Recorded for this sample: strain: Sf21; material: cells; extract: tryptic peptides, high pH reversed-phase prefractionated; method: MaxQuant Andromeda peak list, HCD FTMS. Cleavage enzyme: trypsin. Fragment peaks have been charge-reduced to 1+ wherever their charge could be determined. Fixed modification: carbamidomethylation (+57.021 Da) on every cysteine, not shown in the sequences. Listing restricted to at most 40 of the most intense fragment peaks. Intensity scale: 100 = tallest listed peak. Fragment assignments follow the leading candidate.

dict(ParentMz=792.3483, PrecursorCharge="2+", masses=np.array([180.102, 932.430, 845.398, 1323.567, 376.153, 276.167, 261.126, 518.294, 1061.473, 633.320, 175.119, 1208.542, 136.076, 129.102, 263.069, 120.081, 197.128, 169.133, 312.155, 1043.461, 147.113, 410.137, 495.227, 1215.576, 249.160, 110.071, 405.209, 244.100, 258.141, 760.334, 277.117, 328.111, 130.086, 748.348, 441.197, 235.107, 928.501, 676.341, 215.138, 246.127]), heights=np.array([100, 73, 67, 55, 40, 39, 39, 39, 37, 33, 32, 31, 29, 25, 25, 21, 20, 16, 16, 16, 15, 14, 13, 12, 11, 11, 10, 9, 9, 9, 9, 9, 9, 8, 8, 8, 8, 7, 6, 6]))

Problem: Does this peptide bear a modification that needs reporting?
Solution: Yes, specifically oxidation on M2.

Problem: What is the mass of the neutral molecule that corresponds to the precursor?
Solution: Applying (m/z − 1.00728) × 2 yields 1582.682 Da.

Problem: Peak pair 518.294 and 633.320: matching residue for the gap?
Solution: Delta = 115.026; match: aspartate (D) (residue mass 115.027).

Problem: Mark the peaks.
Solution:
| m/z | ion |
|---|---|
| 120.081 | imm. F |
| 175.119 | y1 |
| 197.128 | b2-CH4SO |
| 261.126 | b2 |
| 263.069 | int M(+15.99)D |
| 276.167 | y2 |
| 277.117 | int FE |
| 312.155 | b3-CH4SO |
| 328.111 | int PDD |
| 376.153 | b3 |
| 405.209 | y3 |
| 410.137 | int M(+15.99)DF |
| 441.197 | int PDDI |
| 518.294 | y4 |
| 633.320 | y5 |
| 748.348 | y6 |
| 845.398 | y7 |
| 932.430 | y8 |
| 1043.461 | y9-H2O |
| 1061.473 | y9 |
| 1208.542 | y10 |
| 1323.567 | y11 |

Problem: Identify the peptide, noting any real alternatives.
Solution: LM(+15.99)DFESPDDIETR (confidence 99%)

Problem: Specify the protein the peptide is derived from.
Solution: HMG domain-containing protein 4 isoform X1 (LOC118280433, A0A9R0DJL9, Spodoptera frugiperda), residues 23 to 35; it is shared, with other genes numbering 1.

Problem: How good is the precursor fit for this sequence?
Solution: That is an error of 0.0 ppm, since the calculated m/z is 792.3483.

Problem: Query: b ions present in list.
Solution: b2 and b3.

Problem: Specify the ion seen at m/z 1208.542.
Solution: The peak at m/z 1208.542 is assigned to y10, which represents the last 10 residues (FESPDDIETR), charge 1+.